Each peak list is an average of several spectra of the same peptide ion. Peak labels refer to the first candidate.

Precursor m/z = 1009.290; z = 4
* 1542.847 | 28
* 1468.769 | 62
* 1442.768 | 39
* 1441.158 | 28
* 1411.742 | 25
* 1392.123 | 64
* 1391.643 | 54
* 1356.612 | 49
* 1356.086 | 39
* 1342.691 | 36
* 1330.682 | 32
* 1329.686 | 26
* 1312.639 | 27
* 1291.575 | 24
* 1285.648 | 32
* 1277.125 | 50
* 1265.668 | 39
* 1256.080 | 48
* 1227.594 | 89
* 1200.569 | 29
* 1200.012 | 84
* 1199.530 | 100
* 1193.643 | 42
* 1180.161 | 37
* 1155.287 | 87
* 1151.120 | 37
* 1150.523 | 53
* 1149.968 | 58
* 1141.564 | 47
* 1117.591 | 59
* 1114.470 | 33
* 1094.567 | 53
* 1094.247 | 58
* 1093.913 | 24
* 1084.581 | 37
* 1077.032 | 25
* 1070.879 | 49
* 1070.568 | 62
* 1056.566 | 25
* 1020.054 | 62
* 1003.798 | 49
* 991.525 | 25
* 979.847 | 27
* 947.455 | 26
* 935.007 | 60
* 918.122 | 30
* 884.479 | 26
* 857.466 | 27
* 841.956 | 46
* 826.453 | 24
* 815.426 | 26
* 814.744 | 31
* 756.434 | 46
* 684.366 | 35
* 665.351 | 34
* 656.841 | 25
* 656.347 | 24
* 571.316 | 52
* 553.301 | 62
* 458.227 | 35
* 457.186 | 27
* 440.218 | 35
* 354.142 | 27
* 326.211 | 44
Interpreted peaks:
756.434 y6
857.466 y7
1056.566 y9
1411.742 y12
841.956 y15^2
935.007 y17^2
991.525 y18^2
1020.054 y19^2
1084.581 y20^2
1285.648 y24^2
1468.769 y28^2
1093.913 y32^3
1117.591 y33^3
1155.287 y34^3
458.227 b5
571.316 b6
826.453 b9
1141.564 y21-17^2
1277.125 y24-17^2
440.218 b5-18
553.301 b6-18
1094.247 y32^3+i
1094.567 y32^3+2i
Rank 1: AGIDTIIAAGSKPGVIGDVMEGISVGTLFHAQATPLENRK (90%)
Modified residues: none
Chemical formula: C177H293N49O56S
Theoretical neutral mass: 4033.1307 Da
Intensity explained: 38%
Cleavages seen: 16 of 39
Protein match: Glutamate 5-kinase (proB, P0A7B5)
Species: Escherichia coli
Order not fixed by the main ion series: A1-T5, G10-K12, P13-I16, G17-M20, S24-V25, G26-L28, F29-A31, Q32-A33, P35-K40

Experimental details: The sample originates from Escherichia coli. Acquired with HCD fragmentation.